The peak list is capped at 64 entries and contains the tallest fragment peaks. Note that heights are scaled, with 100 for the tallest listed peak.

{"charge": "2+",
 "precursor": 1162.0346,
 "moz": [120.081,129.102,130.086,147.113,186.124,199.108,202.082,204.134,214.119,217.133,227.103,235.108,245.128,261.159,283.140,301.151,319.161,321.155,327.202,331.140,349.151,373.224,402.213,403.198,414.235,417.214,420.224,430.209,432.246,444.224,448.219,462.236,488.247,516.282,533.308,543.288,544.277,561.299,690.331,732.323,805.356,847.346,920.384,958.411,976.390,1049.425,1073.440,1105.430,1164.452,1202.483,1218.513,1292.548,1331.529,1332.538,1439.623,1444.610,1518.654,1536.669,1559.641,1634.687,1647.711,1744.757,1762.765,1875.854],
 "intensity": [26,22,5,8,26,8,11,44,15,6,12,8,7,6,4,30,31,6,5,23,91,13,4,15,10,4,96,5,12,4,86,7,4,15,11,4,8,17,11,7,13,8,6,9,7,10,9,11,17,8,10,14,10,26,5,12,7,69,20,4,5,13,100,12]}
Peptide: FSNVIPEPFKDEDDEEIDGK (99%)
Modifications: none | Calculated monoisotopic mass: 2322.0540 Da | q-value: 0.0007 | Stretches of unproven order: F1-S2, P6-E7
Assignments: 147.113 -> y1, 204.134 -> y2, 319.161 -> y3, 432.246 -> y4, 690.331 -> y6, 805.356 -> y7, 920.384 -> y8, 1049.425 -> y9, 1164.452 -> y10, 1292.548 -> y11, 1439.623 -> y12, 1536.669 -> y13, 1875.854 -> y16, 235.108 -> b2, 349.151 -> b3, 448.219 -> b4, 561.299 -> b5, 1762.765 -> b15, 129.102 -> y1-H2O, 130.086 -> y1-NH3, 186.124 -> y2-H2O, 301.151 -> y3-H2O, 414.235 -> y4-H2O, 1518.654 -> y13-H2O, 1647.711 -> y14-H2O, 331.140 -> b3-H2O, 430.209 -> b4-H2O, 543.288 -> b5-H2O, 544.277 -> b5-NH3, 1744.757 -> b15-H2O, 321.155 -> a3, 420.224 -> a4, 533.308 -> a5, 199.108 -> internal PE-CO, 202.082 -> internal SN, 214.119 -> internal NV, 217.133 -> internal PF-CO, 227.103 -> internal PE, 245.128 -> internal PF, 327.202 -> internal NVI, 373.224 -> internal PFK, 488.247 -> internal PFKD, 732.323 -> internal PFKDED, 120.081 -> immonium F

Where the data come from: Species in the dataset: Spodoptera frugiperda and Trichoplusia ni. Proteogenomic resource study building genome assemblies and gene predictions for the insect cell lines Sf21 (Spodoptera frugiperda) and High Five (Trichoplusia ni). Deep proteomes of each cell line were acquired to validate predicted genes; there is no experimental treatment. Sample details: strain: Sf21; material: cells; extract: tryptic peptides, high pH reversed-phase prefractionated; method: MaxQuant Andromeda peak list, HCD FTMS. Proteolysis was carried out with trypsin. Processing: isotope clusters collapsed and converted to charge 1; other peaks left as measured.